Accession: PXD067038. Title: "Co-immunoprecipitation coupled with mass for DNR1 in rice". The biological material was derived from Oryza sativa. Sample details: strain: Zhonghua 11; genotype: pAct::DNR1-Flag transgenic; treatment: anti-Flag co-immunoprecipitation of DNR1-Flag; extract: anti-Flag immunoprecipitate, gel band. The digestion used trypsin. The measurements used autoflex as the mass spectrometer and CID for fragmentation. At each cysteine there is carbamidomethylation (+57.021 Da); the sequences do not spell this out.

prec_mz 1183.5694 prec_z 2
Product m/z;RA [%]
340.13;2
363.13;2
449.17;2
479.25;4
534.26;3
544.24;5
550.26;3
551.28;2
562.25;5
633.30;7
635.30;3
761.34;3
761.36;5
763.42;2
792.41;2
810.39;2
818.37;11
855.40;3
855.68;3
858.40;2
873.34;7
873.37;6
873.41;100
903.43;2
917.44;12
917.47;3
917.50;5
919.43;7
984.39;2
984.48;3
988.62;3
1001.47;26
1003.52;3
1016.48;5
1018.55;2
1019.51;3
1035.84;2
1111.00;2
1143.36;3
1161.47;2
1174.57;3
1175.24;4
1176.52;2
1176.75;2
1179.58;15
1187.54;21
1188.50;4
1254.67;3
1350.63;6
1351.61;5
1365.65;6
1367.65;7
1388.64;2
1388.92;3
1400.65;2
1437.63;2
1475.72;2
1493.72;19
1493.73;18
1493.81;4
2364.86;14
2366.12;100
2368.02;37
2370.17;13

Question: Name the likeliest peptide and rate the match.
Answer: DVM(ox)SLAQGVVYWQPPEAAM(ox)NK
Confidence: very high

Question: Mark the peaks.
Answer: 449.17 (b_4+), 534.26 (a_5+), 544.24 (b_5-H2O+), 550.26 (y_5+), 562.25 (b_5+), 633.30 (b_6+), 761.34 (b_7+), 818.37 (b_8+), 855.40 (y_8-H2O+), 858.40 (y_15-H2O++), 873.41 (y_8+), 917.44 (b_9+), 1001.47 (y_9+), 1174.57 (precursor-H2O++), 1179.58 (b_11+), 1187.54 (y_10+), 1350.63 (y_11+), 1365.65 (b_12+), 1475.72 (b_13-H2O+), 1493.72 (b_13+), 2366.12 (precursor+)

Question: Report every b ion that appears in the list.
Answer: b4, b5, b6, b7, b8, b9, b11, b12 and b13.

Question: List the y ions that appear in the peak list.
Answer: y5, y8, y9, y10 and y11.

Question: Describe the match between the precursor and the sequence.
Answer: The m/z should be 1183.5614 in theory, so the error is +6.8 ppm.